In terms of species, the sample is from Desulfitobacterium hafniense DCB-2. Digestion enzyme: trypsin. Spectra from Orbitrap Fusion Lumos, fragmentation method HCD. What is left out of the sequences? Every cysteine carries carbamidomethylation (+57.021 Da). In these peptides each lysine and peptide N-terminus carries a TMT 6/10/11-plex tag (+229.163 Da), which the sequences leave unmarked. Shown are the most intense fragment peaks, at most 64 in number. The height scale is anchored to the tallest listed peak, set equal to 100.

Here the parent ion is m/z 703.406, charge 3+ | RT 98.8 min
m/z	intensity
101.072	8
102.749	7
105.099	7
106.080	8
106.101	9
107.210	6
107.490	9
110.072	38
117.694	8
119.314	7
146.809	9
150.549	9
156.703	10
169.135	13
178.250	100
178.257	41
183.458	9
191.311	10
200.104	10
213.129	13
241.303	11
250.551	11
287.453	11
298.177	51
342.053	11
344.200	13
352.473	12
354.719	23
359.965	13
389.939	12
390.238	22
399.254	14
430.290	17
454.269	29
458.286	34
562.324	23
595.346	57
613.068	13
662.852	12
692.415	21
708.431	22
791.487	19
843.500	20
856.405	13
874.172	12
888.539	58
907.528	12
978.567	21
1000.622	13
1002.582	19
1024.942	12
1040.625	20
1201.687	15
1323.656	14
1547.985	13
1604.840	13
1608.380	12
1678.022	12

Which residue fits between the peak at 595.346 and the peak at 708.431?
Delta = 113.085; match: leucine or isoleucine (L/I) (residue mass 113.084).

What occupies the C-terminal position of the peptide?
Residue: arginine (R).

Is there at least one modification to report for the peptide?
None.

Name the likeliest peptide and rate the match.
DIHLAQAQNPVFILSGR
How sure: 99%
Runners-up: none

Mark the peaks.
y6 = 692.415; y7 = 791.487; y8 = 888.539; y9 = 1002.582; y11 = 1201.687; b2 = 458.286; b3 = 595.346; b3++ = 298.177; b4 = 708.431; b4++ = 354.719; b5++ = 390.238; b6 = 907.528; b6++ = 454.269; b7 = 978.567; a2 = 430.290; int AQ = 200.104; int PVF = 344.200; immonium Q = 101.072; immonium H = 110.072

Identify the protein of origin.
Precorrin-6y C5,15-methyltransferase (Decarboxylating), CbiE subunit (Dhaf_1296, B8G234), residues 436 to 452.